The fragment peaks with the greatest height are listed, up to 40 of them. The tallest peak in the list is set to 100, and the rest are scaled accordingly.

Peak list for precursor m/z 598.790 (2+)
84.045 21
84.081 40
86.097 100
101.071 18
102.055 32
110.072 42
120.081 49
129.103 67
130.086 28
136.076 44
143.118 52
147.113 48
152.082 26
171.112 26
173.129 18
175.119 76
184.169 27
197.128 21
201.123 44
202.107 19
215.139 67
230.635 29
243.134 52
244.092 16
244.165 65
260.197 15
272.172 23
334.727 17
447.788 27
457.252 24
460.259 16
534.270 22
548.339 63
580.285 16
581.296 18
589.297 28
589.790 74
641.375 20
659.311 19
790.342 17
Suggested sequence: ELFMTDRER
Confidence in the match: 0.95
Could also be: nothing close
Modifications: none
Elemental formula: C50H81N15O17S
Calculated mass: 1195.5656 Da
Matched intensity: 38%
Bonds covered: 4 of 8
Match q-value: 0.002
Protein: Harmonin (Ush1c, Q9ES64)
Protein's organism: Mus musculus
Precursor neutral mass: 1195.565 Da
Labelled peaks:
84.045 21 Imm-E-H2O
84.081 40 unknown
86.097 100 Imm-L/I
101.071 18 unknown
102.055 32 a(1)
110.072 42 unknown
120.081 49 Imm-F
129.103 67 unknown
130.086 28 unknown
136.076 44 unknown
143.118 52 unknown
147.113 48 unknown
152.082 26 unknown
171.112 26 unknown
173.129 18 unknown
175.119 76 y(1)
184.169 27 unknown
197.128 21 unknown
201.123 44 unknown
202.107 19 unknown
215.139 67 a(2)
230.635 29 unknown
243.134 52 b(2)
244.092 16 unknown
244.165 65 unknown
260.197 15 unknown
272.172 23 unknown
334.727 17 unknown
447.788 27 unknown
457.252 24 unknown
460.259 16 y(3)
534.270 22 y(8)++
548.339 63 unknown
580.285 16 unknown
581.296 18 unknown
589.297 28 unknown
589.790 74 p-H2O++
641.375 20 unknown
659.311 19 y(5)-NH3
790.342 17 y(6)-NH3

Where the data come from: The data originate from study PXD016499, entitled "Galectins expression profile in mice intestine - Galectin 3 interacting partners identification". The sample was prepared from Mus musculus. The study asks whether glycolipid- and galectin-driven (GL-Lect) endocytosis operates in mouse intestinal enterocytes. Galectins in jejunum enterocyte lysates were enriched with lactose beads and identified by MS. His-tagged galectin-3 bound to jejunum (versus PBS alone) was pulled down with Ni-NTA to identify its binding partners. Sample details: strain: C57BL/6; material: jejunum enterocytes. The protein sample was treated with trypsin for digestion. These are HCD spectra.